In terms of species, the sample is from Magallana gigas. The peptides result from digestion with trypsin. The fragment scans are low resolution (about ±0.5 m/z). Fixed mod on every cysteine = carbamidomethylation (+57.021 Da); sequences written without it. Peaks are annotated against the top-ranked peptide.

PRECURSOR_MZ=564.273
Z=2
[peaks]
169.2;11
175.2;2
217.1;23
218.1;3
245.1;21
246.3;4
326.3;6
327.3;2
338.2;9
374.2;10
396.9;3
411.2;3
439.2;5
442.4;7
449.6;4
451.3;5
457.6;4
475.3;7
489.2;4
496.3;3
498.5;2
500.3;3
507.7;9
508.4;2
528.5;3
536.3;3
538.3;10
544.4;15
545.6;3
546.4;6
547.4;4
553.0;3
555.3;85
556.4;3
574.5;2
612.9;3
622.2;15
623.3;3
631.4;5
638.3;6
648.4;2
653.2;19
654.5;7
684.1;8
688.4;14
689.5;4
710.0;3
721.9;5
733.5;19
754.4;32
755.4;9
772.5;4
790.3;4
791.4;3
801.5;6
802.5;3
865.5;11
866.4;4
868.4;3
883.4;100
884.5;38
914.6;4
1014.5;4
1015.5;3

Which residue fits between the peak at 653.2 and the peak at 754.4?
It works out to 101.2, which fits threonine (T) (residue mass 101.0).

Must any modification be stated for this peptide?
No, none.

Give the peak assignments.
y(1) 175.2, y(2) 338.2, y(3) 451.3, y(5) 653.2, y(6) 754.4, y(7) 883.4, y(8) 1014.5, y(8)++ 507.7, b(2) 245.1, b(3) 374.2, b(4) 475.3, y(7)-H2O 865.5, a(2) 217.1, p-H2O++ 555.3, y(6) M+1 755.4, y(7) M+1 884.5, y(8) M+1 1015.5

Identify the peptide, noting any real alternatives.
1. LMETSDIYR | 99%

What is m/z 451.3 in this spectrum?
At m/z 451.3: y(3), corresponding to the last 3 residues (IYR), charge 1+.